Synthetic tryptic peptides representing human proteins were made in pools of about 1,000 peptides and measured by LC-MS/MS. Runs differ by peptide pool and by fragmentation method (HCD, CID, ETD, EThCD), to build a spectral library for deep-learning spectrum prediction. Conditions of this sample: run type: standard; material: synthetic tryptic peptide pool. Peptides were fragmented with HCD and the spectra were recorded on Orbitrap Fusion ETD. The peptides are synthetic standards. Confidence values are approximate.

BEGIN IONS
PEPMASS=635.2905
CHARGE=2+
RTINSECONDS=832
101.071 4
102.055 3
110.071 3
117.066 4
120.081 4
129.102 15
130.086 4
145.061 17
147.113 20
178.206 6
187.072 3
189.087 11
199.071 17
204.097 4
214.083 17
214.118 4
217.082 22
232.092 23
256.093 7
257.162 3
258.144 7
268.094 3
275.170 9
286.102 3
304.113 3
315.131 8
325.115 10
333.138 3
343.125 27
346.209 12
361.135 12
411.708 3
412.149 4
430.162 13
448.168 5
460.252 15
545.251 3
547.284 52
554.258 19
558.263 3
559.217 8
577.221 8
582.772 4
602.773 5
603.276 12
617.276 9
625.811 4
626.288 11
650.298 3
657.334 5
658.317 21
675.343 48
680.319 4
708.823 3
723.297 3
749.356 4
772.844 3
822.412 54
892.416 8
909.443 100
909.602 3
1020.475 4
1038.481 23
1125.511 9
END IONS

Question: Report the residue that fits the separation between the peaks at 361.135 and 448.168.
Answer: The gap comes to 87.033. The residue that fits is serine (S), residue mass 87.032.

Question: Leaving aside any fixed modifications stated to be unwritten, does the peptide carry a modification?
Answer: No, there is none to report.

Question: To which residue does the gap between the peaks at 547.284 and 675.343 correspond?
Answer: The residue mass of glutamine (Q) is 128.059, which matches the gap of 128.059.

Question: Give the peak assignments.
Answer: 147.113 (y1) | 275.170 (y2) | 346.209 (y3) | 460.252 (y4) | 547.284 (y5) | 675.343 (y6) | 822.412 (y7) | 411.708 (y7²⁺) | 909.443 (y8) | 1038.481 (y9) | 1125.511 (y10) | 145.061 (b2) | 232.092 (b3) | 361.135 (b4) | 448.168 (b5) | 723.297 (b7) | 129.102 (y1-H2O) | 130.086 (y1-NH3) | 257.162 (y2-H2O) | 258.144 (y2-NH3) | 657.334 (y6-H2O) | 658.317 (y6-NH3) | 892.416 (y8-NH3) | 1020.475 (y9-H2O) | 554.258 (y10-H2O²⁺) | 582.772 (y11-H2O²⁺) | 214.083 (b3-H2O) | 343.125 (b4-H2O) | 430.162 (b5-H2O) | 577.221 (b6-H2O) | 117.066 (a2) | 204.097 (a3) | 333.138 (a4) | 626.288 (precursor-H2O²⁺) | 189.087 (internal-SE-CO) | 199.071 (internal-SE-H2O) | 217.082 (internal-SE) | 286.102 (internal-SES-H2O) | 304.113 (internal-SES) | 101.071 (immonium Q) | 102.055 (immonium E) | 120.081 (immonium F)

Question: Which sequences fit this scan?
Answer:
* SGSESFQSNAQK | 99%

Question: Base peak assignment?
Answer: m/z 909.443 is identified as y8, representing the last 8 residues (SFQSNAQK), charge 1+.

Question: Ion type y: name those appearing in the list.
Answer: y1, y2, y3, y4, y5, y6, y7, y8, y9 and y10.